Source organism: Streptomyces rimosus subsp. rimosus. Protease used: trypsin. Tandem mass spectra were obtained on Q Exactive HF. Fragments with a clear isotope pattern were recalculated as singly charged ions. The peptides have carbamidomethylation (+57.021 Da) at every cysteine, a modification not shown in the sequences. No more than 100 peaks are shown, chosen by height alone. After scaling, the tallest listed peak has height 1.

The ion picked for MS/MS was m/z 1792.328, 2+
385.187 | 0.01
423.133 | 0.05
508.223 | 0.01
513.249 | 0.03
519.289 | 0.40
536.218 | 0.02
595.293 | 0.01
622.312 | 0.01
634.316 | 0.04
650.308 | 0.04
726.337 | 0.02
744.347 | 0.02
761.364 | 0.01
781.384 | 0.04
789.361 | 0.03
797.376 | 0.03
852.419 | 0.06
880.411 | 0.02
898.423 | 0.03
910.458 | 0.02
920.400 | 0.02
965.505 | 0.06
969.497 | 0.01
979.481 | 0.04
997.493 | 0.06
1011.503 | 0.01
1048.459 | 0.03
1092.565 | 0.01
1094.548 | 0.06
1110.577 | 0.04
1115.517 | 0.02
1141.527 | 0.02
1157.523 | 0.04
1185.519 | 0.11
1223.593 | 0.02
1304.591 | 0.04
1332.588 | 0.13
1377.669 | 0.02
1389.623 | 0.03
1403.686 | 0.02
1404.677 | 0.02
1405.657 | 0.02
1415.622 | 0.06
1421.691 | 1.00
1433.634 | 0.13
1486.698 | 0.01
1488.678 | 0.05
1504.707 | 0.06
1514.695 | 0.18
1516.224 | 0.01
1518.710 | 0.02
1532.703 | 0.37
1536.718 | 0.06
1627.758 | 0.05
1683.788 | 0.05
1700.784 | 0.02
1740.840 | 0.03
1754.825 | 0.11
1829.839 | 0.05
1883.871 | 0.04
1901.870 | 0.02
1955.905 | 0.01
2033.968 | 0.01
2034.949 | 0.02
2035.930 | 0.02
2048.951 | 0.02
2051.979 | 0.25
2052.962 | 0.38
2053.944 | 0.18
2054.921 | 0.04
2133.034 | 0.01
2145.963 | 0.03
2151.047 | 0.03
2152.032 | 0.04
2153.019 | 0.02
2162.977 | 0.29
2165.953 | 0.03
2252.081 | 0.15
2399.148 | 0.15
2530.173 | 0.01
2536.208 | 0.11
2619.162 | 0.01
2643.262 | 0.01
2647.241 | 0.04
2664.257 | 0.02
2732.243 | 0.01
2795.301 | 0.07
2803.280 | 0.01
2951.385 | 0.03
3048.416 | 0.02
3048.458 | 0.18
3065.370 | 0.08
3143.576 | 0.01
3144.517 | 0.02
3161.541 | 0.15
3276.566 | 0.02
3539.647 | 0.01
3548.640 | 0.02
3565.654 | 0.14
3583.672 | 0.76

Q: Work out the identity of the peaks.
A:
y5 519.289
y6 634.316
y7 781.384
y8 852.419
y9 965.505
y10 1094.548
y11 1223.593
y13 1421.691
y14 1536.718
y15 1683.788
y16 1754.825
y17 1883.871
y21 2252.081
y22 2399.148
y23 2536.208
y24 2664.257
y25 2795.301
y27 2951.385
y28 3048.458
y29 3161.541
y30 3276.566
b3 423.133
b4 536.218
b7 789.361
b8 920.400
b9 1048.459
b10 1185.519
b11 1332.588
b12 1433.634
b13 1532.703
b15 1700.784
b16 1829.839
b19 2162.977
b23 2619.162
b24 2732.243
b25 2803.280
b27 3065.370
y13-H2O 1403.686
y14-H2O 1518.710
y19-NH3 2034.949
y20-H2O 2133.034
y24-NH3 2647.241
y28-NH3++ 1516.224
y29-NH3 3144.517
b12-H2O 1415.622
b13-H2O 1514.695
a4 508.223
a7 761.364
a10 1157.523
a11 1304.591
a13 1504.707
p 3583.672
int PGVMQ 513.249
int PGVMQH 650.308

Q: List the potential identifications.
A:
#1 FCDLPGVMQHFTVPAEAFDPTEELAFDGSSIR, near certain, 99%

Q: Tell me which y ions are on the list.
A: y5, y6, y7, y8, y9, y10, y11, y13, y14, y15, y16, y17, y21, y22, y23, y24, y25, y27, y28, y29 and y30.

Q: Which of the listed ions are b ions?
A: b3, b4, b7, b8, b9, b10, b11, b12, b13, b15, b16, b19, b23, b24, b25 and b27.

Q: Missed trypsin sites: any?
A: No.